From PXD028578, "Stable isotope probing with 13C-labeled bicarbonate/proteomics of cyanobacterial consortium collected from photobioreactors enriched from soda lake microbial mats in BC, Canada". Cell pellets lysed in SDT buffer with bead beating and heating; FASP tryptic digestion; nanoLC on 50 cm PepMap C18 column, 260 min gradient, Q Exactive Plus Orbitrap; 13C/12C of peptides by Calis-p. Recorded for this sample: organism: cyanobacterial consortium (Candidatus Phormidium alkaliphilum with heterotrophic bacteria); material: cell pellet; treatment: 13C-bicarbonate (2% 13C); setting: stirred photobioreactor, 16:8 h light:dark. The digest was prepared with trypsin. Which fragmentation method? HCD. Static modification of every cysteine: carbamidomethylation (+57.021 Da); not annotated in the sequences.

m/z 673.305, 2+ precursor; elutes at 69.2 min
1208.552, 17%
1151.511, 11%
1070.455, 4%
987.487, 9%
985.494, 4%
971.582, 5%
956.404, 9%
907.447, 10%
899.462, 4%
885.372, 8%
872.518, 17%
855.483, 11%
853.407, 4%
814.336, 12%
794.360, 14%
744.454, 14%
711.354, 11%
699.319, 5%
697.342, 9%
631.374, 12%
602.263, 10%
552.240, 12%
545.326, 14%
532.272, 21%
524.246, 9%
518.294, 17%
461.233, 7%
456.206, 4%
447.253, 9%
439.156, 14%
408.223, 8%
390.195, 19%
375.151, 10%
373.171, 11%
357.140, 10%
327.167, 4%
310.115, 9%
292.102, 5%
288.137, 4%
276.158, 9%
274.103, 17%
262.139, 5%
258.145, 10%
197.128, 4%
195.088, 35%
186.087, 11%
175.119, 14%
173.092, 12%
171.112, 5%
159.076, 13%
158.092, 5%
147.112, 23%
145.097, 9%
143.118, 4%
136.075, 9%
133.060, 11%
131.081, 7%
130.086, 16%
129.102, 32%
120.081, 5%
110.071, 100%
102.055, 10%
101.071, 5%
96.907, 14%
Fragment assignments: [(147.112, "y1 +K"), (276.158, "y2 +E"), (390.195, "y3 +N"), (461.233, "y4 +A"), (532.272, "y5 +A"), (794.360, "y7 +FD"), (907.447, "y8 +I"), (1151.511, "y10 +DE"), (1208.552, "y11 +G"), (195.088, "b2 +HG"), (310.115, "b3 +D"), (439.156, "b4 +E"), (552.240, "b5 +I"), (699.319, "b6 +F"), (814.336, "b7 +D"), (885.372, "b8 +A"), (956.404, "b9 +A"), (1070.455, "b10 +N"), (129.102, "y1-H2O"), (130.086, "y1-NH3"), (258.145, "y2-H2O"), (373.171, "y3-NH3"), (292.102, "b3-H2O"), (524.246, "a5"), (158.092, "int AN-CO"), (186.087, "int AN"), (102.055, "imm. E"), (110.071, "imm. H"), (120.081, "imm. F")]
First choice: HGDEIFDAANEK (0.99)
Mods: none; Molecular formula: C57H84N16O22; Monoisotopic mass: 1344.5946 Da; Intensity explained: 59%; Bonds covered: 11 of 11; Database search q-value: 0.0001; Precursor neutral mass: 1344.595 Da; Stretches of unproven order: none